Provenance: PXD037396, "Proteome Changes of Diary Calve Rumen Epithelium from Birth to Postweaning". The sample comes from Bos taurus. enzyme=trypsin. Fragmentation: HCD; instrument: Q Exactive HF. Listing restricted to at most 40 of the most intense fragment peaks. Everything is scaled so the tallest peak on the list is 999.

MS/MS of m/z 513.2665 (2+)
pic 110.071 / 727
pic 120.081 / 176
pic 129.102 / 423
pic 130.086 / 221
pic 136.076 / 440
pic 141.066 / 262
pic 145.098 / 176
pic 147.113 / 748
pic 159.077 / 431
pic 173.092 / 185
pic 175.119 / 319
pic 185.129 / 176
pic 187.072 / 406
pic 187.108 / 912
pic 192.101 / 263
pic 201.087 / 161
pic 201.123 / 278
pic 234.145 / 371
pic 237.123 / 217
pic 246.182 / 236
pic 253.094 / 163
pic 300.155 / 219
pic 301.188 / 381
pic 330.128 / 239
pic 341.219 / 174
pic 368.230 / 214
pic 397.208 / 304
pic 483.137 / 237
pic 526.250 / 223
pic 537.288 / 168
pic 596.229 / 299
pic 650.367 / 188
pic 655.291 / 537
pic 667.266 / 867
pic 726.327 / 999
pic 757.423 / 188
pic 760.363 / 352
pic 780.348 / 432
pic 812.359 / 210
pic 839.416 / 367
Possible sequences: {"HDDDIALVK": "99%"}
Modifications: none
Elemental formula: C44H72N12O16
Theoretical neutral mass: 1024.5189 Da
Error: -0.5 ppm
Bonds covered: 5 of 8
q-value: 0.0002
Taxon: Bos taurus
Observed mass: 1024.518 Da
Residues the ladder does not order: H1-D2, D3-I5
Labelled peaks: 110.071 is immonium H, 129.102 is y1-H2O, 130.086 is y1-NH3, 147.113 is y1, 246.182 is y2, 253.094 is b2, 300.155 is internal-DIA, 596.229 is b5, 667.266 is b6, 780.348 is b7